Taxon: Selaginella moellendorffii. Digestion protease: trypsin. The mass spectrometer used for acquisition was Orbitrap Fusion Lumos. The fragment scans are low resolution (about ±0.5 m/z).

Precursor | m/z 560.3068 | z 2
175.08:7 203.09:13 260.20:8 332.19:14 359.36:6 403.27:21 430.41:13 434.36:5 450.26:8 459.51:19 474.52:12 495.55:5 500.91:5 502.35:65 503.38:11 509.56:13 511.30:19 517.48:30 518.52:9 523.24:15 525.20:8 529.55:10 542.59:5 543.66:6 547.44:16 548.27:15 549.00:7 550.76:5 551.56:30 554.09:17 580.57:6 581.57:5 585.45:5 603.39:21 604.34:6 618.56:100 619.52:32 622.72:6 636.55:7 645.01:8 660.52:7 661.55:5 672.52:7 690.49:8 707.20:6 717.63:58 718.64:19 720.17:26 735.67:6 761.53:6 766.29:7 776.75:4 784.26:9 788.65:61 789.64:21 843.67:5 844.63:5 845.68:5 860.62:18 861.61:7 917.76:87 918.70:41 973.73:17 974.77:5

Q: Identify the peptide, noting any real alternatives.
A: AMEAVTSAVLK (99%)

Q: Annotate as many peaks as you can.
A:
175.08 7 ?
203.09 13 b2+
260.20 8 y2+
332.19 14 b3+
359.36 6 y3+
403.27 21 b4+
430.41 13 y4+
434.36 5 ?
450.26 8 ?
459.51 19 y9++
474.52 12 ?
495.55 5 ?
500.91 5 ?
502.35 65 b5+
503.38 11 b5+ isotope
509.56 13 ?
511.30 19 ?
517.48 30 y5+
518.52 9 y5+ isotope
523.24 15 ?
525.20 8 y10++
529.55 10 ?
542.59 5 ?
543.66 6 ?
547.44 16 ?
548.27 15 ?
549.00 7 ?
550.76 5 ?
551.56 30 precursor-H2O++
554.09 17 ?
580.57 6 ?
581.57 5 ?
585.45 5 b6-H2O+
603.39 21 b6+
604.34 6 b6+ isotope
618.56 100 y6+
619.52 32 y6+ isotope
622.72 6 ?
636.55 7 ?
645.01 8 ?
660.52 7 ?
661.55 5 ?
672.52 7 b7-H2O+
690.49 8 b7+
707.20 6 ?
717.63 58 y7+
718.64 19 y7+ isotope
720.17 26 ?
735.67 6 ?
761.53 6 b8+
766.29 7 ?
776.75 4 ?
784.26 9 ?
788.65 61 y8+
789.64 21 y8+ isotope
843.67 5 ?
844.63 5 ?
845.68 5 ?
860.62 18 b9+
861.61 7 b9+ isotope
917.76 87 y9+
918.70 41 y9+ isotope
973.73 17 b10+
974.77 5 b10+ isotope

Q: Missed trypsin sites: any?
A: No missed sites.

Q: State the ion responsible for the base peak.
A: m/z 618.56 corresponds to y6+, i.e. the last 6 residues (TSAVLK), charge 1+.